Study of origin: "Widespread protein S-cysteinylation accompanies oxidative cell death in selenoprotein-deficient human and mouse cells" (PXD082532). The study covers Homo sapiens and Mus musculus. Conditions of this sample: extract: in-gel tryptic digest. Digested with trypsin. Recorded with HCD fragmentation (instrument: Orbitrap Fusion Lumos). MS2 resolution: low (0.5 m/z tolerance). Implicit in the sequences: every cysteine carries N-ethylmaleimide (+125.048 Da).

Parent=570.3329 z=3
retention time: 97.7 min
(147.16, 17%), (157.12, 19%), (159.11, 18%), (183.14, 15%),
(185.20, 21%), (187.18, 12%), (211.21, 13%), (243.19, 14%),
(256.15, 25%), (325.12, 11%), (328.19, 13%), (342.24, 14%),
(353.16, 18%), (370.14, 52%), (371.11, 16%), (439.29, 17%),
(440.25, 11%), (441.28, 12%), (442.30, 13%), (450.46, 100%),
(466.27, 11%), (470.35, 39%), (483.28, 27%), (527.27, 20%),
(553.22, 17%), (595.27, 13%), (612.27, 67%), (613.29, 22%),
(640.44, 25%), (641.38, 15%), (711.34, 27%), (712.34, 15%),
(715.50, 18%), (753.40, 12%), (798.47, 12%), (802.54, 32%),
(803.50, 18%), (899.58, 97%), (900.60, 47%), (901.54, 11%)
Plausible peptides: {"[Acetyl]-QAQIEVVPSASALIIK": "85%"}
PTMs: acetylation on the N-terminus
Molecular formula: C77H133N19O24
Monoisotopic mass: 1707.9771 Da
Intensity explained: 65%
Order not fixed by the main ion series: Q1-Q3, A10-L13
Explained peaks: y1 = 147.16; y3++ = 187.18; y2-NH3 = 243.19; a3 = 342.24; b3-NH3 = 353.16; b3 = 370.14; b3 isotope = 371.11; y9++ = 450.46; b4-NH3 = 466.27; b4 = 483.28; b5-NH3 = 595.27; b5 = 612.27; b5 isotope = 613.29; b6 = 711.34; b6 isotope = 712.34; y7 = 715.50; y8 = 802.54; y8 isotope = 803.50; y9 = 899.58; y9 isotope = 900.60